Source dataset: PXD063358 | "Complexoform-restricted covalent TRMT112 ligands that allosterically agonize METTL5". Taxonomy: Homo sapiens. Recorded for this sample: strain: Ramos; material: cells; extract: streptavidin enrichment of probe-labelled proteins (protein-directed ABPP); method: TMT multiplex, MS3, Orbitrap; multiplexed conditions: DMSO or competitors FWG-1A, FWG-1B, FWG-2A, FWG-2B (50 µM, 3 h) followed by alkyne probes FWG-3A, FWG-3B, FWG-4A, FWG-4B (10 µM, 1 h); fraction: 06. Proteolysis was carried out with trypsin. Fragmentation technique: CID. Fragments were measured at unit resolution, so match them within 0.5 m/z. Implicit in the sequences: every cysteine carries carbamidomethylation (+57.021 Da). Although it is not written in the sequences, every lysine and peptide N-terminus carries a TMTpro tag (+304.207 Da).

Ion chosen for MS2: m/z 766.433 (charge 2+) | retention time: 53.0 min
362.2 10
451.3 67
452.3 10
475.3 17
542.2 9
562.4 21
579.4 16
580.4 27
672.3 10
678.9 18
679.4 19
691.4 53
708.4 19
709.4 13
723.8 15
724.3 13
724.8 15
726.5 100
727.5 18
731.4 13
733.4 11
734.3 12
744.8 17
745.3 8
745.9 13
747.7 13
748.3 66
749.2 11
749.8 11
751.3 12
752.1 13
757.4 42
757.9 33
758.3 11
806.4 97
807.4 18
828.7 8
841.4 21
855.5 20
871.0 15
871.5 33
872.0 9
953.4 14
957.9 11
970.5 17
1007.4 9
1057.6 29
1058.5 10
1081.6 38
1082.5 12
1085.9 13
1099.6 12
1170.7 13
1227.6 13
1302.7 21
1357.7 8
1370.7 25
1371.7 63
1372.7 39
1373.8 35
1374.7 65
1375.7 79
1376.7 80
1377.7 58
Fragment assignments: y1 = 451.3; y2 = 579.4; y3 = 726.5; y4 = 841.4; y5 = 970.5; y6 = 1057.6; y7 = 1170.7; b1 = 362.2; b2 = 475.3; b3 = 562.4; b4 = 691.4; b5 = 806.4; b6 = 953.4; b7 = 1081.6; y3-H2O = 708.4; precursor-H2O(2+) = 757.4; y1 13C = 452.3; y3 13C = 727.5; b5 13C = 807.4; y6 13C = 1058.5; b7 13C = 1082.5
Interpretation: GLSEDFQK (confidence 0.99)
PTMs: only the fixed ones
Monoisotopic mass: 1530.8539 Da
Taxon: Homo sapiens
Observed mass: 1530.851 Da